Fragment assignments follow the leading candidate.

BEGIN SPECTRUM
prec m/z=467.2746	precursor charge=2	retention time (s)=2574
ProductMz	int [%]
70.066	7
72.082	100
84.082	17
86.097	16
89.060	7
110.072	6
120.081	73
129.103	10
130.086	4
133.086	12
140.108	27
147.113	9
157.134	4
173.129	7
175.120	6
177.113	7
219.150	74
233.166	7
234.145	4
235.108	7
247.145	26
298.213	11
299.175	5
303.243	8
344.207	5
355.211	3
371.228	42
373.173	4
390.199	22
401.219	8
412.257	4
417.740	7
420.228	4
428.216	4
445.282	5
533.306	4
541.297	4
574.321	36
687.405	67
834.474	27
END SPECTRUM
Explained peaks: {"Imm-V": 72.082, "Imm-K-NH3": 84.082, "Imm-L/I": 86.097, "Imm-F": 120.081, "y1-H2O": 129.103, "y1-NH3": 130.086, "y1": 147.113, "a2": 219.150, "b2": 247.145, "int(LK(+56.03))": 298.213, "int(K(+56.03)N)": 299.175, "y5++": 344.207, "y3-NH3": 373.173, "y3": 390.199, "int(LK(+56.03)N)": 412.257, "y6++": 417.740, "int(K(+56.03)NE)": 428.216, "int(FLK(+56.03))": 445.282, "int(LK(+56.03)NE)": 541.297, "y4": 574.321, "y5": 687.405, "y6": 834.474}
Suggested sequence: VFLK(+56.03)NEK
Estimated probability: 90%
Precursor mass error: +1.6 ppm | Intensity explained: 76% | Backbone bonds with an ion: 5 of 6 | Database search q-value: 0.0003 | Source protein: Inorganic pyrophosphatase (PPA1, Q15181) | Residues: 19-25

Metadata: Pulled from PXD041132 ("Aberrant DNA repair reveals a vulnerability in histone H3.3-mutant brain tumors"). Taxonomy: Homo sapiens. Recorded for this sample: strain: U2OS; material: cells (histone gel bands from total extract). The proteins had been digested by trypsin. Instrument = Q Exactive HF; fragmentation = HCD.